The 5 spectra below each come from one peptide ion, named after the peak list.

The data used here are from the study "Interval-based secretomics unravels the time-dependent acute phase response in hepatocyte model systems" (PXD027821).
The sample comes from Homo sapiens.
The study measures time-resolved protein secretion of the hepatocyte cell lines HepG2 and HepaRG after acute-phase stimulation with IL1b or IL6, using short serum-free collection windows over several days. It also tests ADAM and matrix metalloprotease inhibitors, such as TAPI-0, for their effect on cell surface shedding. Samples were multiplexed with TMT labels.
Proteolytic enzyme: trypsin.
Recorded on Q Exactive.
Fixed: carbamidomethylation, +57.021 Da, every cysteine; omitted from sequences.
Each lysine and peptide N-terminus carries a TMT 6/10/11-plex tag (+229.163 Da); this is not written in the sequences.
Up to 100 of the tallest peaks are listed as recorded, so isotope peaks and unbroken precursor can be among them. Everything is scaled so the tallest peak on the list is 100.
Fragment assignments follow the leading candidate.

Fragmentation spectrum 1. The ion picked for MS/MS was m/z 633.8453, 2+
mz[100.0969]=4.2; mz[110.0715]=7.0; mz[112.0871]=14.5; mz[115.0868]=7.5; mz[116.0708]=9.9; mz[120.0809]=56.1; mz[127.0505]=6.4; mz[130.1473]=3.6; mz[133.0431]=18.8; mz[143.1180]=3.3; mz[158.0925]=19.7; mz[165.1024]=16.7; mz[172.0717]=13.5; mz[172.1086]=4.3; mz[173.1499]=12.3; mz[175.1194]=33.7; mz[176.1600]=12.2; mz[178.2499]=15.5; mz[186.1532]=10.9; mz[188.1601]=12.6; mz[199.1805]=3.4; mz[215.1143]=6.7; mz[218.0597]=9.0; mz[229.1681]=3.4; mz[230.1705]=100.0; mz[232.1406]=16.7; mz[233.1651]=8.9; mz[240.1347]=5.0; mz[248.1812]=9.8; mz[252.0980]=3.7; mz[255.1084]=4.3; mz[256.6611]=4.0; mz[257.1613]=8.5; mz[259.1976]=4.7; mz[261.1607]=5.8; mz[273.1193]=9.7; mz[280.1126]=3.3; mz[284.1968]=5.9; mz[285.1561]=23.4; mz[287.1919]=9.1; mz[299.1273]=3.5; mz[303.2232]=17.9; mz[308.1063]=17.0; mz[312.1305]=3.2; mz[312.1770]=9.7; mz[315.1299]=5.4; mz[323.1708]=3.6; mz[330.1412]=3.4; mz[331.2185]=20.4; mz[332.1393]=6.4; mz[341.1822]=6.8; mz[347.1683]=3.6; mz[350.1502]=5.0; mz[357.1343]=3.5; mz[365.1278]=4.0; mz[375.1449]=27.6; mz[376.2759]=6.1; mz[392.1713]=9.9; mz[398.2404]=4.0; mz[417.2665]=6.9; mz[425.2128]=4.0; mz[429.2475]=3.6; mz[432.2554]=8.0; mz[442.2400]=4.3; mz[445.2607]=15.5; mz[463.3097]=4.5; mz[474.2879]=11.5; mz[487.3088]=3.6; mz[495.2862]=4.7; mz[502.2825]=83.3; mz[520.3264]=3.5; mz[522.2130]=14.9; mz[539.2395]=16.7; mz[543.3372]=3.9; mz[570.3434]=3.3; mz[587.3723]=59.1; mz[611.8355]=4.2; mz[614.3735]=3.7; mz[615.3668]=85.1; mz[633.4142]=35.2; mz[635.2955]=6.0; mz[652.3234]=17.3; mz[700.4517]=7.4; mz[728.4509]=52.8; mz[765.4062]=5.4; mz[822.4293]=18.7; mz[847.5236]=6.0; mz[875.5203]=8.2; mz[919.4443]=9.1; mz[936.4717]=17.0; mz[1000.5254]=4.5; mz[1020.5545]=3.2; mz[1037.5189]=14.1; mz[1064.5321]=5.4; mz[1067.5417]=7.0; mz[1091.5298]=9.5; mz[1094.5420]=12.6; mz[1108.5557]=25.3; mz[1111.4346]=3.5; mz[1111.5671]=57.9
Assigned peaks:
* 112.0871 = R-NH3 immonium
* 120.0809 = F immonium
* 130.1473 = tag reporter
* 133.0431 = C(cam) immonium
* 158.0925 = y1-NH3
* 172.0717 = NG internal
* 175.1194 = y1
* 215.1143 = y2-NH3
* 218.0597 = CG internal
* 230.1705 = whole tag
* 232.1406 = y2
* 233.1651 = LF-CO internal
* 261.1607 = LF internal
* 280.1126 = FC-CO internal
* 284.1968 = GIL internal
* 285.1561 = NGI internal
* 303.2232 = a1
* 308.1063 = FC internal
* 331.2185 = b1
* 365.1278 = FCG internal
* 375.1449 = y3-NH3
* 392.1713 = y3
* 398.2404 = NGIL internal
* 417.2665 = a2
* 445.2607 = b2
* 474.2879 = a3
* 502.2825 = b3
* 522.2130 = y4-NH3
* 539.2395 = y4
* 587.3723 = a4
* 615.3668 = b4
* 652.3234 = y5
* 700.4517 = a5
* 728.4509 = b5
* 765.4062 = y6
* 822.4293 = y7
* 847.5236 = a6
* 875.5203 = b6
* 919.4443 = y8-NH3
* 936.4717 = y8
Shortlist:
1. TNGILFCGR - 99%
Mods: only the fixed ones | Precursor neutral mass: 1265.676 Da

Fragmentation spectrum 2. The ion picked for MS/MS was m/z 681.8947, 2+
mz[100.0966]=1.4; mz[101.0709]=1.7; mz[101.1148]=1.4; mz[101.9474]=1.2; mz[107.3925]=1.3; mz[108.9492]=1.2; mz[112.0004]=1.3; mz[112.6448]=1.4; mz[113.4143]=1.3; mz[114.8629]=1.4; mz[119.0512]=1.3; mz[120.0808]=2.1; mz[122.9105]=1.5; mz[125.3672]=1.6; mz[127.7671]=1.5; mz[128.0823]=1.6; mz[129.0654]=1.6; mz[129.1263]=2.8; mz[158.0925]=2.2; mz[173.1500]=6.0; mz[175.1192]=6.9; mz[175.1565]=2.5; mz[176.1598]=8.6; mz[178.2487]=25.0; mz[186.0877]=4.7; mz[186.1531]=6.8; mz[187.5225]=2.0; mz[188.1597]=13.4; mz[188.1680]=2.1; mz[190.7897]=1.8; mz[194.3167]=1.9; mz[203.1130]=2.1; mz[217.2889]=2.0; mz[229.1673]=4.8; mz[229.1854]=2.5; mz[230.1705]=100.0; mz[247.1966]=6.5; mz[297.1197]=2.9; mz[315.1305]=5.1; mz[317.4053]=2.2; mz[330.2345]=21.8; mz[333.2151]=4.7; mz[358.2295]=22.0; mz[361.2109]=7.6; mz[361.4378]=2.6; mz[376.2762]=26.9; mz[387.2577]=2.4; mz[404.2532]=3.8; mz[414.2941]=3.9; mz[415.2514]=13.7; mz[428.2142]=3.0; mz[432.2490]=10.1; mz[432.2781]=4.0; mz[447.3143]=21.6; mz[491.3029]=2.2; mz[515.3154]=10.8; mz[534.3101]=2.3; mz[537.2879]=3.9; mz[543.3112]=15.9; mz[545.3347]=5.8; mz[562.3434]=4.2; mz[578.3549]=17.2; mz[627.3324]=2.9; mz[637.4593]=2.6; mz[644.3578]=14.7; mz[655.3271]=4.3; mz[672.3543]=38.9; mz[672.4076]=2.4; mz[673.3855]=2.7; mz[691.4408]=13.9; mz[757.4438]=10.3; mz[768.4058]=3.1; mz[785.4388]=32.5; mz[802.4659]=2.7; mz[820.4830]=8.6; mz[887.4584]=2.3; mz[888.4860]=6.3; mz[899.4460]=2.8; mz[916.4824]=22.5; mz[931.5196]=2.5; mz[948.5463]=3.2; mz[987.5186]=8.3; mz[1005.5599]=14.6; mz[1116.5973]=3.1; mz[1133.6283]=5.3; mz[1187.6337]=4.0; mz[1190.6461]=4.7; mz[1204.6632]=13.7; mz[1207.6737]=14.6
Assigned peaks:
* 101.0709 = Q immonium
* 129.1263 = tag reporter
* 158.0925 = GQ-CO internal
* 186.0877 = GQ internal
* 230.1705 = whole tag
* 297.1197 = GQE-H2O internal
* 315.1305 = GQE internal
* 330.2345 = a1
* 358.2295 = b1
* 376.2762 = y1
* 387.2577 = a2
* 415.2514 = b2
* 428.2142 = GQEL internal
* 447.3143 = y2
* 515.3154 = a3
* 543.3112 = b3
* 578.3549 = y3
* 644.3578 = a4
* 655.3271 = b4-NH3
* 672.3543 = b4
* 673.3855 = precursor-NH3++
* 691.4408 = y4
* 757.4438 = a5
* 768.4058 = b5-NH3
* 785.4388 = b5
* 802.4659 = y5-H2O
* 820.4830 = y5
* 888.4860 = a6
* 899.4460 = b6-NH3
* 916.4824 = b6
* 931.5196 = y6-NH3
* 948.5463 = y6
* 987.5186 = b7
* 1005.5599 = y7
Shortlist:
1. QGQELMAK - 99%
Mods: only the fixed ones | Precursor neutral mass: 1361.775 Da

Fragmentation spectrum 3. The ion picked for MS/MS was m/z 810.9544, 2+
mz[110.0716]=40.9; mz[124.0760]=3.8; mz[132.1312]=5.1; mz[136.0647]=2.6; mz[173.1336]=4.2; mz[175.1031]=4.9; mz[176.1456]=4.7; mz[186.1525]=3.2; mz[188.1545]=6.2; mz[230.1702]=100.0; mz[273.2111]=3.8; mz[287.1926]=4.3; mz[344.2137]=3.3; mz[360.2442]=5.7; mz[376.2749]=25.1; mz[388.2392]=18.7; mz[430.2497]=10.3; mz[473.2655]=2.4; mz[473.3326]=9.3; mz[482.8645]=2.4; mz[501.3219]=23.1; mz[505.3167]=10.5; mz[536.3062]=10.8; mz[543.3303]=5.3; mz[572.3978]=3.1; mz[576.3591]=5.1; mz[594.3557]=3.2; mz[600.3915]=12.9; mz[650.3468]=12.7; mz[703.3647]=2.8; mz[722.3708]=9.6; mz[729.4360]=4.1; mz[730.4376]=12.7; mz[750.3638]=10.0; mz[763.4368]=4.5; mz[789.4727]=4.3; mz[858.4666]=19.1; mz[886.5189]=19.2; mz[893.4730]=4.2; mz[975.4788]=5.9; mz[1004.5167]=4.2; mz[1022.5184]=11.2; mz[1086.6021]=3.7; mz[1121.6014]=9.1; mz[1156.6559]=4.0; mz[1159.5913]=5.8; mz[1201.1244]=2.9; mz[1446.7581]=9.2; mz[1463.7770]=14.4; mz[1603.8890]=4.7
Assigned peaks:
* 230.1702 = whole tag
* 287.1926 = b1
* 360.2442 = a2
* 376.2749 = y1
* 388.2392 = b2
* 473.3326 = a3
* 501.3219 = b3
* 536.3062 = y2
* 572.3978 = a4
* 600.3915 = b4
* 650.3468 = y3
* 729.4360 = b5
* 763.4368 = y4
* 858.4666 = b6
Shortlist:
1. GTLVEEINCK - 99%
Mods: only the fixed ones | Precursor neutral mass: 1619.894 Da

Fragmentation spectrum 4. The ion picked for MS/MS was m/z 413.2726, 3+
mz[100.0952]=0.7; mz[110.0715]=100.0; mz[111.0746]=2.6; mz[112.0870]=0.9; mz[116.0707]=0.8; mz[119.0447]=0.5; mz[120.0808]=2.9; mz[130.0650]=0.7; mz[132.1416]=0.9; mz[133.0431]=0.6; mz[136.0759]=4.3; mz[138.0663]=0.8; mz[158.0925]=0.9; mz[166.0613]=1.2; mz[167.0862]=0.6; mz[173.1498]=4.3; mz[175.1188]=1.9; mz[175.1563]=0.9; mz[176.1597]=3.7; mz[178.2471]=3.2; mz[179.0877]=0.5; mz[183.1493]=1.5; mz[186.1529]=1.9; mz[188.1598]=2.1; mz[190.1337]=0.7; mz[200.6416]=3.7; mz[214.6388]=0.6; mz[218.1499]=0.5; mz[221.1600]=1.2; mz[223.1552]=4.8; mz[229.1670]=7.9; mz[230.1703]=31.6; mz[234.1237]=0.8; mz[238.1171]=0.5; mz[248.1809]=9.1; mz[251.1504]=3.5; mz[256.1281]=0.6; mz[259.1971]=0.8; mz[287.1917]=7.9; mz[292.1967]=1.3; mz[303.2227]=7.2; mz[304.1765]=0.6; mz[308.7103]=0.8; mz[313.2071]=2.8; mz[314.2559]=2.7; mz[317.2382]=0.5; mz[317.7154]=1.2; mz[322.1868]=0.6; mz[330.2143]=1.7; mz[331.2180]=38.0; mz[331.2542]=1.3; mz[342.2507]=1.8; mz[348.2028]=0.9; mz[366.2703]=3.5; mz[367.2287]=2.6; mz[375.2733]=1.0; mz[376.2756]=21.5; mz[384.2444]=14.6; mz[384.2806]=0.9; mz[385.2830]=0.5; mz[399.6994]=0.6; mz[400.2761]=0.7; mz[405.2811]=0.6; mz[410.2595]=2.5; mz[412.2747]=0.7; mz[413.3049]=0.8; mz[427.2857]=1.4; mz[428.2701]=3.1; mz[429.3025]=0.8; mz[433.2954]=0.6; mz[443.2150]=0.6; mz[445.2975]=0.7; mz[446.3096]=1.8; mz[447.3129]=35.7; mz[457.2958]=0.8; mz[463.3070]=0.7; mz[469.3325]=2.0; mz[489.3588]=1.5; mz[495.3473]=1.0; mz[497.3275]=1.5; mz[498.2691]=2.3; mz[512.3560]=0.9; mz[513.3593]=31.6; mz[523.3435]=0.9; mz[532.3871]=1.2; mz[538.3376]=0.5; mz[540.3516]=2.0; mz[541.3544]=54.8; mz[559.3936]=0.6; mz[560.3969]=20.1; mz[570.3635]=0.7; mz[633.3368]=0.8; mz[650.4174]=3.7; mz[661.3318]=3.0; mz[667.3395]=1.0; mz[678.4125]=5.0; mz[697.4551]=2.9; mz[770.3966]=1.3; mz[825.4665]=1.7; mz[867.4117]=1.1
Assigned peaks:
* 110.0715 = H immonium
* 111.0746 = H immonium 13C
* 223.1552 = LH-CO internal
* 230.1703 = whole tag
* 251.1504 = LH internal
* 303.2227 = a1
* 322.1868 = HLA internal
* 331.2180 = b1
* 348.2028 = PLH internal
* 376.2756 = y1
* 400.2761 = a2
* 410.2595 = b2-H2O
* 428.2701 = b2
* 429.3025 = y2-H2O
* 447.3129 = y2
* 513.3593 = a3
* 523.3435 = b3-H2O
* 541.3544 = b3
* 560.3969 = y3
* 650.4174 = a4
* 678.4125 = b4
* 697.4551 = y4
Shortlist:
1. TPLHLAK - 99%
Mods: only the fixed ones | Precursor neutral mass: 1236.796 Da

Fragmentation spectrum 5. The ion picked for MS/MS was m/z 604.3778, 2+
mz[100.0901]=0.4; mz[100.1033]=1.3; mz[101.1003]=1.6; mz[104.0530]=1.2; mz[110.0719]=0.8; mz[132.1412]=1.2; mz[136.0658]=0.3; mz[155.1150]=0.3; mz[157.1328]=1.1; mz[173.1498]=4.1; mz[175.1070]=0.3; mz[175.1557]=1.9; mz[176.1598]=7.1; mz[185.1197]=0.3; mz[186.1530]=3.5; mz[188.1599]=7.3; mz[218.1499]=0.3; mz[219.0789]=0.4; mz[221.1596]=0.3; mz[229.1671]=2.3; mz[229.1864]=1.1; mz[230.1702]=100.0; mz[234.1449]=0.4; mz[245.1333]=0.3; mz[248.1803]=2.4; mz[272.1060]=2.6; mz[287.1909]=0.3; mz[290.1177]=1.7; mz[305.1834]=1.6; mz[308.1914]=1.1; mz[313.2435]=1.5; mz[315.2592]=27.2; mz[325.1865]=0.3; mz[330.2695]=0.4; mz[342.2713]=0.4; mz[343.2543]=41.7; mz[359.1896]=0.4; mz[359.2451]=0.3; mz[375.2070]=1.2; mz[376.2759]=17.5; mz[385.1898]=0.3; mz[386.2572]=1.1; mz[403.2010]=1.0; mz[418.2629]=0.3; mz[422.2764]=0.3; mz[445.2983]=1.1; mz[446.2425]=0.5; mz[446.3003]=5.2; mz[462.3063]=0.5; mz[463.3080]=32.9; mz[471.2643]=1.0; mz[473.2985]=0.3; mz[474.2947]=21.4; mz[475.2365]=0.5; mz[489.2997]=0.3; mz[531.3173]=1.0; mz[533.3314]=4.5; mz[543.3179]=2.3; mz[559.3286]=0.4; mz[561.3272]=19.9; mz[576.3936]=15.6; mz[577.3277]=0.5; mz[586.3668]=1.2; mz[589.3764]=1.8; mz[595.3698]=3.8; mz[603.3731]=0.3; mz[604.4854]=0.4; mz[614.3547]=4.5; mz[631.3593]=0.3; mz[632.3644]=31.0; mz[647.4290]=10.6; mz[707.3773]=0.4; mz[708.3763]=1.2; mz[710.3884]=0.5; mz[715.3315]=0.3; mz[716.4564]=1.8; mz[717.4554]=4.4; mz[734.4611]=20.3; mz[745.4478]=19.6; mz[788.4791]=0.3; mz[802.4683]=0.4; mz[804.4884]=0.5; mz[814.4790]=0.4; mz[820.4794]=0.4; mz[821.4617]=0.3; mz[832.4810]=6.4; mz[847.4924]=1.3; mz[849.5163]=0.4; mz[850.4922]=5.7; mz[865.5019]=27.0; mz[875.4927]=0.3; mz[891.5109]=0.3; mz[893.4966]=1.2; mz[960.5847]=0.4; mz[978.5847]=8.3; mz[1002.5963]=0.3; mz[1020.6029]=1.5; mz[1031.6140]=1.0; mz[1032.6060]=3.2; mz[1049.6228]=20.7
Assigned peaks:
* 104.0530 = M immonium
* 219.0789 = MS internal
* 230.1702 = whole tag
* 272.1060 = MSA-H2O internal
* 290.1177 = MSA internal
* 315.2592 = a1
* 343.2543 = b1
* 359.1896 = SAIS internal
* 359.2451 = y1-NH3
* 376.2759 = y1
* 403.2010 = MSAI internal
* 445.2983 = y2-H2O
* 446.3003 = a2
* 463.3080 = y2
* 474.2947 = b2
* 533.3314 = a3
* 543.3179 = b3-H2O
* 561.3272 = b3
* 576.3936 = y3
* 595.3698 = precursor-H2O++
* 614.3547 = b4-H2O
* 632.3644 = b4
* 647.4290 = y4
* 716.4564 = y5-H2O
* 717.4554 = a5
* 734.4611 = y5
* 745.4478 = b5
* 804.4884 = a6
* 832.4810 = b6
* 847.4924 = y6-H2O
* 865.5019 = y6
Shortlist:
1. LMSAISK - 99%
Mods: only the fixed ones | Precursor neutral mass: 1206.741 Da